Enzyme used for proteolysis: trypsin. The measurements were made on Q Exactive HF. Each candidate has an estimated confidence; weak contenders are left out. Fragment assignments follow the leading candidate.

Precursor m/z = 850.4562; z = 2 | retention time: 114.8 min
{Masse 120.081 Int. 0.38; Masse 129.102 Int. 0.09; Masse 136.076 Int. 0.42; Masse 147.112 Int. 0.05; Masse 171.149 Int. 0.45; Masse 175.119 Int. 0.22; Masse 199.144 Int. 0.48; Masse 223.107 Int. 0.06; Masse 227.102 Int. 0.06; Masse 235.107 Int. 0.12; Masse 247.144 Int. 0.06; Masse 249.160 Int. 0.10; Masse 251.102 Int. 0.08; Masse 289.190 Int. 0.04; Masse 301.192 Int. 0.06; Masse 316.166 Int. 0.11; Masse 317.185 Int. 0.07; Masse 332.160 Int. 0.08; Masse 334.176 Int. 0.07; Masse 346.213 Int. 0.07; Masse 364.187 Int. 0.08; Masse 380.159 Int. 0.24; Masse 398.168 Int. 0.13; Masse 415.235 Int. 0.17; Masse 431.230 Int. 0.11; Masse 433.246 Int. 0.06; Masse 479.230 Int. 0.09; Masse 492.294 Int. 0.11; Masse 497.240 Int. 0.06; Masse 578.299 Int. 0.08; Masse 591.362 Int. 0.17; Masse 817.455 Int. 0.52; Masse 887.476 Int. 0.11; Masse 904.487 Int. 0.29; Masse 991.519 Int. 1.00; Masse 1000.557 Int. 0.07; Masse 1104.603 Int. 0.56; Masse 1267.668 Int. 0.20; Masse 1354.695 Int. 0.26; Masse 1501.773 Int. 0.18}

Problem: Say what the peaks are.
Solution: 175.119 (y1); 492.294 (y4); 591.362 (y5); 817.455 (y7); 904.487 (y8); 991.519 (y9); 1104.603 (y10); 1267.668 (y11); 1354.695 (y12); 1501.773 (y13); 199.144 (b2); 346.213 (b3); 433.246 (b4); 415.235 (b4-H2O); 578.299 (b5-H2O); 171.149 (a2); 223.107 (internal-SY-CO); 227.102 (internal-PE); 235.107 (internal-FS); 247.144 (internal-VF); 251.102 (internal-SY); 316.166 (internal-VFS-H2O); 334.176 (internal-VFS); 364.187 (internal-SYI); 380.159 (internal-FSY-H2O); 398.168 (internal-FSY); 497.240 (internal-VFSY); 120.081 (Imm-F); 136.076 (Imm-Y)

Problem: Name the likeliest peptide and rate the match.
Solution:
#1 VVFSYISSPEVGFLR (prob. 0.99)